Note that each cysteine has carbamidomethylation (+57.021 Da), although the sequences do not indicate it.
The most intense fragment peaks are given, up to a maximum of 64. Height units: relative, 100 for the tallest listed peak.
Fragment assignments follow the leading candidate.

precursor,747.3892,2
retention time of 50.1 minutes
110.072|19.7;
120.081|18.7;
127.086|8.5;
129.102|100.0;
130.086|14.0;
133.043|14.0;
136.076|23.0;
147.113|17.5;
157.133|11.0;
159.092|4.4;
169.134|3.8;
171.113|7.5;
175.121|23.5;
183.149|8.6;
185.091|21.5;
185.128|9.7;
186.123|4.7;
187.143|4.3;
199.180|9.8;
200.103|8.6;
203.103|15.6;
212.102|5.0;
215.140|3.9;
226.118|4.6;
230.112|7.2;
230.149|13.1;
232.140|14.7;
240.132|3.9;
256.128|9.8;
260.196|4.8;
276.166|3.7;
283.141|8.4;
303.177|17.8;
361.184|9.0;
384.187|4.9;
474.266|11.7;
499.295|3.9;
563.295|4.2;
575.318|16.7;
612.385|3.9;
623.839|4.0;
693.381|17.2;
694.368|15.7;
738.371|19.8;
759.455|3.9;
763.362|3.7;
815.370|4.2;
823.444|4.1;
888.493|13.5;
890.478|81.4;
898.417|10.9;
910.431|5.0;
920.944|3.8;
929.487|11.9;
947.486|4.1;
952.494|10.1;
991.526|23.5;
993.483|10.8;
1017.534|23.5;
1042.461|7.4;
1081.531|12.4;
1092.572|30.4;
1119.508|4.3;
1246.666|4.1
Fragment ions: y1 (175.12), y2 (276.17), y8 (890.48), y9 (991.53), y10 (1092.57), b2 (203.10), b2-H2O (185.09), b3-H2O (256.13), b4-H2O (384.19)
Best match: TTAQTTPVSSLMTR
Confidence in the match: very likely, 90%
Elemental formula: C61H108N18O23S
Cleavages seen: 6 of 13
Protein match: CAP-Gly domain-containing protein (DPMN_007146, A0A9D4MVN1)
Position in protein: 324-337

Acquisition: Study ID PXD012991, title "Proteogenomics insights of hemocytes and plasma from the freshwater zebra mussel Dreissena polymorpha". Organism: Dreissena polymorpha. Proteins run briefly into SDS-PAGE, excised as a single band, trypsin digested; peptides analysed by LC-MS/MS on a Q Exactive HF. Protease for the digest: trypsin.